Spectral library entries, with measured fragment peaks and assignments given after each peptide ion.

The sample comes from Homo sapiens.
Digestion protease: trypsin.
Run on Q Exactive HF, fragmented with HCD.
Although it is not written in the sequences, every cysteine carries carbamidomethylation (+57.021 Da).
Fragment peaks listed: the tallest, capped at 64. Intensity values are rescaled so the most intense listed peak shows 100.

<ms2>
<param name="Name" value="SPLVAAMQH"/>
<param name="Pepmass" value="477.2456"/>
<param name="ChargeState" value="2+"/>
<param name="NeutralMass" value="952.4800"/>
<MZ>120.081 129.066 129.102 133.061 136.076 145.097 147.113 156.076 157.097 158.092 173.091 173.128 175.118 177.102 183.149 185.092 185.164 205.096 211.096 211.143 213.159 242.149 257.086 259.073 260.106 266.124 267.053 267.108 269.069 269.085 271.047 273.063 280.165 284.134 285.064 287.043 287.079 288.027 289.035 289.161 291.075 298.175 305.089 310.212 369.247 397.244 400.229 402.244 415.174 486.211 528.287 549.312 550.269 557.249 621.310 641.371 656.317 664.340 740.440 749.369 769.397 779.364 850.400 851.406</MZ>
<RelativeIntensity>29.2 4.8 11.6 6.7 12.3 50.1 6.7 59.8 43.2 4.9 13.6 7.1 14.5 5.3 17.0 42.3 19.3 4.3 4.4 12.5 14.0 9.7 4.5 24.9 7.5 10.4 9.1 20.9 8.8 4.3 4.3 100.0 10.0 11.5 8.4 4.7 30.5 22.8 23.5 4.5 5.7 27.1 9.7 5.2 4.3 4.7 5.8 5.6 7.2 10.3 4.7 12.9 4.9 29.2 4.9 8.3 21.0 9.1 10.1 4.7 13.1 25.7 4.8 6.5</RelativeIntensity>
<label>"" "" "" "" "" "" "" "y1" "a2" "" "" "" "" "" "" "b2" "" "" "" "" "" "int VAA" "" "" "" "y2-H2O" "" "y2-NH3" "" "" "" "" "b3-H2O" "y2" "" "" "" "" "" "" "" "b3" "" "int PLV" "a4" "b4" "" "" "y3" "y4" "" "" "" "y5" "" "" "y6" "" "" "" "y7" "" "" ""</label>
</ms2>
Match confidence: firm